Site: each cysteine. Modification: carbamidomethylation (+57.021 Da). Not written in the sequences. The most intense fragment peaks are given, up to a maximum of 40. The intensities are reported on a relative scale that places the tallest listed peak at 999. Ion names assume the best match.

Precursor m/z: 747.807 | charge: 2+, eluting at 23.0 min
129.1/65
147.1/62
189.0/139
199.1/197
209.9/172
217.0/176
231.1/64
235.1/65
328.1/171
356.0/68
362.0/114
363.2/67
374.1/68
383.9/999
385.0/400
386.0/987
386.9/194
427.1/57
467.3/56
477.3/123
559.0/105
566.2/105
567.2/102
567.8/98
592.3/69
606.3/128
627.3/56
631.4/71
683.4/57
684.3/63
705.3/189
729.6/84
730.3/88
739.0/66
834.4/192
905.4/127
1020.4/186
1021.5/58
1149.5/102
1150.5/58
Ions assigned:
- y1 +K, 147.1
- y3 +SE, 363.2
- y4 +N, 477.3
- y5 +E, 606.3
- y6 +V, 705.3
- y7 +E, 834.4
- y8 +A, 905.4
- y9 +D, 1020.4
- y10 +E, 1149.5
- b2 +DT, 217.0
- y1-18, 129.1
- b2-18, 199.1
- b3-18, 328.1
- a2, 189.0
- prec-18^2, 739.0
- y9 iso1, 1021.5
- y10 iso1, 1150.5
Best candidate: DTEEDAEVENSEK
Confidence in the match: 0.99
Modifications: none
Calculated mass: 1493.6005 Da
Matched intensity: 34%
Bond coverage: 10 of 12
Taxon: Saccharomyces cerevisiae
Measured neutral mass: 1493.599 Da

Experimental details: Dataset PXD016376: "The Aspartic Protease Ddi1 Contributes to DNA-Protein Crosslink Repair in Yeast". Origin (species): Saccharomyces cerevisiae. Experimental condition: material: chromatin fraction. Digestion enzyme: trypsin. Fragmentation: HCD; instrument: Orbitrap Fusion. Fragment masses are of low resolution, good to about 0.5 m/z.